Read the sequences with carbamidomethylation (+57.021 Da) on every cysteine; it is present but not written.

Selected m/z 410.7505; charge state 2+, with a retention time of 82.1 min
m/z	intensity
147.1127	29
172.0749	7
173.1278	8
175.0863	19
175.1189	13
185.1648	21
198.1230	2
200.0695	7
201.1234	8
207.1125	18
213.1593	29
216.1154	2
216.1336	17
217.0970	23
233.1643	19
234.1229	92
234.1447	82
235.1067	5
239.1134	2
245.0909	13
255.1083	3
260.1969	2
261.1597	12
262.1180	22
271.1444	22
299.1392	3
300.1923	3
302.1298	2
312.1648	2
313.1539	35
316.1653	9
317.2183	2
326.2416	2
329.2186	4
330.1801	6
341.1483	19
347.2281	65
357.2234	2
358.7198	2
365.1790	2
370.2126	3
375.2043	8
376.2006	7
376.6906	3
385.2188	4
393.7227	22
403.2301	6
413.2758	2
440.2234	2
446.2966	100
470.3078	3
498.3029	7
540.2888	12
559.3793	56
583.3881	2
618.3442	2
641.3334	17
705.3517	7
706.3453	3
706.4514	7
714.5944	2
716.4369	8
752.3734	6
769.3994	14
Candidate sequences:
1. NFIVLSK | near certain, 99%
Modified residues: none
Chemical formula: C39H65N9O10
Theoretical neutral mass: 819.4854 Da
Precursor error: +1.2 ppm
Backbone bonds with an ion: 6 of 6
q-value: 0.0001
From protein: Prepilin-type cleavage/methylation domain-containing protein (B9G79_10915, A0A1Z3N9E7)
Protein positions: 44-50
Taxon: Bdellovibrio bacteriovorus
Neutral mass: 819.486 Da
Peak assignments: 147.11 = y1 | 173.13 = int. LS-CO | 185.16 = int. IV-CO | 201.12 = int. LS | 213.16 = int. IV | 216.13 = y2-H2O | 233.16 = int. FI-CO | 234.12 = a2 | 234.14 = y2 | 245.09 = b2-NH3 | 261.16 = int. FI | 262.12 = b2 | 300.19 = int. VLS | 326.24 = int. IVL | 329.22 = y3-H2O | 347.23 = y3 | 375.20 = b3 | 413.28 = int. IVLS | 446.30 = y4 | 559.38 = y5 | 706.45 = y6

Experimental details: Experimental condition: organism: Bdellovibrio bacteriovorus; material: cells; extract: whole cell extract; method: Q Exactive, HCD, 120 min gradient. Digestion was done with trypsin. Frag. method: HCD.